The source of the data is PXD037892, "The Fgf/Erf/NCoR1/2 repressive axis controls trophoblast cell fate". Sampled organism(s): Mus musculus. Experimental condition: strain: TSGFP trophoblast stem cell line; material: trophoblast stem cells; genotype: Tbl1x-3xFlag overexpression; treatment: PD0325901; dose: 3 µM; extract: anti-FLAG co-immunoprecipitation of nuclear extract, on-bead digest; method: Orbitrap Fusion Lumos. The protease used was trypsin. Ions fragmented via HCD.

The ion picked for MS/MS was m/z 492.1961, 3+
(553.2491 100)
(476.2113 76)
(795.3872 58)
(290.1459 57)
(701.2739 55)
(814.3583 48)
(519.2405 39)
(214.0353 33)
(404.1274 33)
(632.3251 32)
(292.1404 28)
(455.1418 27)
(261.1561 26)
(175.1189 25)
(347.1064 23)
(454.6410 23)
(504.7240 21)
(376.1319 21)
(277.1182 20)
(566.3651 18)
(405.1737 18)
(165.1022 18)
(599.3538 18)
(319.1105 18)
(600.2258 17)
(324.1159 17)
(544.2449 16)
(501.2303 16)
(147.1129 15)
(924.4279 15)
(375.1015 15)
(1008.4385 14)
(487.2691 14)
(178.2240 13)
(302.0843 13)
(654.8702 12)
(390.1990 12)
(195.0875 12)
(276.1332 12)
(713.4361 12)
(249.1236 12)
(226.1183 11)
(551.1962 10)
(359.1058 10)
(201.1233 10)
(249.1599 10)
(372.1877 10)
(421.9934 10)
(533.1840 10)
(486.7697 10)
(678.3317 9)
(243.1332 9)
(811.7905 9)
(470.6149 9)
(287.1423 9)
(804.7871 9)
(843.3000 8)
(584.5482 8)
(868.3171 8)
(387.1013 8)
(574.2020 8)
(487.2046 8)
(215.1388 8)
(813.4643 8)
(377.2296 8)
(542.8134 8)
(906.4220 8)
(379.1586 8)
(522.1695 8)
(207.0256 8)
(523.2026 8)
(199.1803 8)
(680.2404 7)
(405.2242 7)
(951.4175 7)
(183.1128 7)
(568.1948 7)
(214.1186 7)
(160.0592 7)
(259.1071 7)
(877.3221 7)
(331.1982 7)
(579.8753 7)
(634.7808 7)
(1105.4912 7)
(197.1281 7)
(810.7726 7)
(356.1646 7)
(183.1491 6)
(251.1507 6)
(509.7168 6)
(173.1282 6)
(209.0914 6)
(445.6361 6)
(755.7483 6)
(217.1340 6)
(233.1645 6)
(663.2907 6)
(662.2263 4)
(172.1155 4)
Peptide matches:
* C[Methylthio]GYPGHLTFEC[Methylthio]R (confidence 0.99)
PTMs: methylthio (MMTS) blocking on C1 and methylthio (MMTS) blocking on C11
Calculated mass: 1473.5662 Da
Precursor error: +0.2 ppm
Explained intensity: 30%
Bonds covered: 10 of 11
Source protein: Protein SREK1IP1 (Srek1ip1, Q4V9W2)
Position in protein: 18-29
Species: Mus musculus
Identified fragments: 175.12: y1+, 324.12: y2+, 600.23: y4+, 701.27: y5+, 814.36: y6+, 951.42: y7+, 476.21: y7++, 1008.44: y8+, 504.72: y8++, 1105.49: y9+, 553.25: y9++, 634.78: y10++, 663.29: y11++, 207.03: b2+, 544.24: y9-H2O++, 292.14: internal PGH, 405.22: internal PGHL